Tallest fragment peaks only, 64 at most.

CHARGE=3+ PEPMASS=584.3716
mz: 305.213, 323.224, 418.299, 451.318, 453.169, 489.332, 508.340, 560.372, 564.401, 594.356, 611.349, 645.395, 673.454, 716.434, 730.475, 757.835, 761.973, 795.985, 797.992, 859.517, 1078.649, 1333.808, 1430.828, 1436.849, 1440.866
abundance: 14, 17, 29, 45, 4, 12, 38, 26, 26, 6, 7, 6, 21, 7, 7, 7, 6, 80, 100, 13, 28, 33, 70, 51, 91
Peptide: [+304.2071]-LAAIGEATRLK[+304.2071]
Chance of being right: 99%
PTMs: a TMTpro tag on the N-terminus and a TMTpro tag on K11 | Theoretical neutral mass: 1750.0962 Da | Backbone bonds with an ion: 8 of 10 | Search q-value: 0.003 | Protein match: Plectin (PLEC, Q15149) | Location: 1976-1986 | Protein's organism: Homo sapiens | Order not shown by the fragments: A7-R9
Peak identities: 451.318 [y1 +K[+304.2071]], 564.401 [y2 +L], 1078.649 [y7], 1333.808 [y10 +AAI], 418.299 [b1 +[+304.2071]-L], 489.332 [b2 +A], 560.372 [b3 +A], 673.454 [b4 +I], 730.475 [b5 +G], 859.517 [b6 +E], 594.356 [b9^2 +ATR], 305.213 [intact tag]

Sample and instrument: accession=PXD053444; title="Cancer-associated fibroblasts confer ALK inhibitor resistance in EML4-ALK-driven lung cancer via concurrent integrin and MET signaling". Derived from Homo sapiens. Recorded for this sample: run type: fraction series; extract: whole proteome (no phospho-enrichment); tmt channels: vehicle (DMSO) or ALK inhibitor (AL1), monoculture or coculture with fibroblasts, 4 replicates each; fraction: 01. Digestion: trypsin. Spectra were acquired on Q Exactive.